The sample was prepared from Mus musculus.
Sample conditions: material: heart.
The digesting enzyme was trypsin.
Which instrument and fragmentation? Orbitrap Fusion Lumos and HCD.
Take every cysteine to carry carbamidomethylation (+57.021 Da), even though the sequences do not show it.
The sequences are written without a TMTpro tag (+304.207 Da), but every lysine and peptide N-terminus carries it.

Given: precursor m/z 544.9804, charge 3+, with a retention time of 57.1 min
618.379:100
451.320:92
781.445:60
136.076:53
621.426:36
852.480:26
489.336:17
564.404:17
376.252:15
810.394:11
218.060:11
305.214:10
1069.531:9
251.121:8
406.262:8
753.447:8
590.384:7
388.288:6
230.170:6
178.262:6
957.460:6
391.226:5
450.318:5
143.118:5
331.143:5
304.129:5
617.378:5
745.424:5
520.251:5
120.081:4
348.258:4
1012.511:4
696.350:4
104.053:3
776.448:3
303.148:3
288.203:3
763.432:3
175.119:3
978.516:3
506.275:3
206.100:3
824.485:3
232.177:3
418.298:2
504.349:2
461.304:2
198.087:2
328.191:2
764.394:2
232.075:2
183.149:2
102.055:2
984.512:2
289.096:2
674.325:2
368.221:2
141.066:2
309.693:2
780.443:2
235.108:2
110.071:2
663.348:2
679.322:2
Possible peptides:
#1 ALEYACGIK: very high, 99%
Molecular formula: C61[13C]14H123N13[15N]4O20S
Precursor error: -0.5 ppm
Intensity explained: 76%
Cleavages seen: 8 of 8
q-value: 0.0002
Protein: Phospholysine phosphohistidine inorganic pyrophosphate phosphatase (Lhpp, Q9D7I5)
Residues: 175-183
Precursor neutral mass: 1631.919 Da
Fragment ions:
y1	451.320
y2	564.404
y3	621.426
b1	376.252
b2	489.336
b3	618.379
b4	781.445
b5	852.480
b6	1012.511
b7	1069.531
b4-H2O	763.432
a1	348.258
a3	590.384
a4	753.447
a5	824.485
a6	984.512
CG internal	218.060
AC internal	232.075
YA internal	235.108
ACG internal	289.096
CGI internal	331.143
immonium E	102.055
immonium Y	136.076
tag ion	305.214